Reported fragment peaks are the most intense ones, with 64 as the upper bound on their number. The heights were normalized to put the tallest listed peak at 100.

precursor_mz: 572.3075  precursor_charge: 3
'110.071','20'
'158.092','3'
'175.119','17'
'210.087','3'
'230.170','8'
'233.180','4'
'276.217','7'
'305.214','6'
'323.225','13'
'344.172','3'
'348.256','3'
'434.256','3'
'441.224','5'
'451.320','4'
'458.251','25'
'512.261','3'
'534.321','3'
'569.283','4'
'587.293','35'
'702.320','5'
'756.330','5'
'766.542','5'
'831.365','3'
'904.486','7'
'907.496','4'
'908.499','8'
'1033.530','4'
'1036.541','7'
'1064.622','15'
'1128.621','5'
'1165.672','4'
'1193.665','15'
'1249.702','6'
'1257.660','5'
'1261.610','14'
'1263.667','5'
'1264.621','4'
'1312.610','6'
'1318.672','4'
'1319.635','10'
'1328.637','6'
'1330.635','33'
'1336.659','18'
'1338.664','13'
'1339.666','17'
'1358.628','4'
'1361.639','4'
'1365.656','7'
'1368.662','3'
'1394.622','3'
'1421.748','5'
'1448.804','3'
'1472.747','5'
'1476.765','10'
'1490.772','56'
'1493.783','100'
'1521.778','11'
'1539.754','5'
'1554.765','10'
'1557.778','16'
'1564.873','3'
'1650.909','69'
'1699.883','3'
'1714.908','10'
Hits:
1. [+304.2071]-M[+15.9949]K[+304.2071]EDEPWR	99%
Mods: a TMTpro tag on the N-terminus, oxidation on M1 and a TMTpro tag on K2
Calculated mass: 1713.9005 Da
Bond coverage: 6 of 7
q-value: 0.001
Order taken from the database: P6-W7
Peak assignments: 175.119 [y1]; 458.251 [y3]; 587.293 [y4]; 702.320 [y5]; 831.365 [y6]; 1263.667 [y7]; 1128.621 [b4]; 1257.660 [b5]; 158.092 [y1-NH3]; 344.172 [y2-NH3]; 441.224 [y3-NH3]; 569.283 [y4-H2O]; 1064.622 [b4-CH4SO]; 1193.665 [b5-CH4SO]; 1714.908 [precursor]; 305.214 [whole tag]

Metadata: Sampled organism(s): Rattus norvegicus. Recorded for this sample: material: hippocampus; time: aged (70 weeks old at start); tmt mix: ethanol gavage and water gavage rats; fraction: 22. Protease used: trypsin. The instrument used was Q Exactive HF.